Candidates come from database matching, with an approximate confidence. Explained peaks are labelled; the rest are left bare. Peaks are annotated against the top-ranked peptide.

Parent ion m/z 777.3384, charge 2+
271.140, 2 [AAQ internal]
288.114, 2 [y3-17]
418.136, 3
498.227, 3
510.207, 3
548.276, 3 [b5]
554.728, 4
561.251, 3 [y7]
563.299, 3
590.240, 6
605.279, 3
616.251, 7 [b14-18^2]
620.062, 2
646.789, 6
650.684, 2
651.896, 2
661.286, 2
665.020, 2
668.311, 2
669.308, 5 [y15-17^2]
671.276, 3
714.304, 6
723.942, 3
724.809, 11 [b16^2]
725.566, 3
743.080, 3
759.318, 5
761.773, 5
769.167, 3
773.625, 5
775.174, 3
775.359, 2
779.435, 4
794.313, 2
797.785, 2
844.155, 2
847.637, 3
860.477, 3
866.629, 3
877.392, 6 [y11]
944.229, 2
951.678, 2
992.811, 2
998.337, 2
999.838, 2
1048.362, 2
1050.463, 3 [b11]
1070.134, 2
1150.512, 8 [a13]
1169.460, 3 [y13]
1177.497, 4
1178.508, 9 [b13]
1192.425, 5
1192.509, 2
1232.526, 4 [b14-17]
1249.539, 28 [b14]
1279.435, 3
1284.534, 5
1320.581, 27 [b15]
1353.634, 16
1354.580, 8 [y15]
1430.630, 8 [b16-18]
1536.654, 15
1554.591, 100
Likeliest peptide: AQGKYEGSGDGGAAAQS [99%]
Elemental formula: C62H96N20O27
Calculated monoisotopic mass: 1552.6754 Da
Neutral mass: 1552.662 Da
Residues the ladder does not order: A1-Q2, G3-K4, G7-D10, G12-A13

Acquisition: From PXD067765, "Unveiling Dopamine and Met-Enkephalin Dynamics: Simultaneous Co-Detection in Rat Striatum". Organism(s): Rattus norvegicus. Released neuropeptides captured on C18 microbeads placed on striatal slices, eluted and analysed by nanoLC-nanoESI-TIMS-MS/MS on a Bruker timsTOF Pro 2. Conditions of this sample: material: striatal slice releasate; extract: C18 microbead capture. There was no protease digestion in this experiment. Instrument used: timsTOF Pro 2.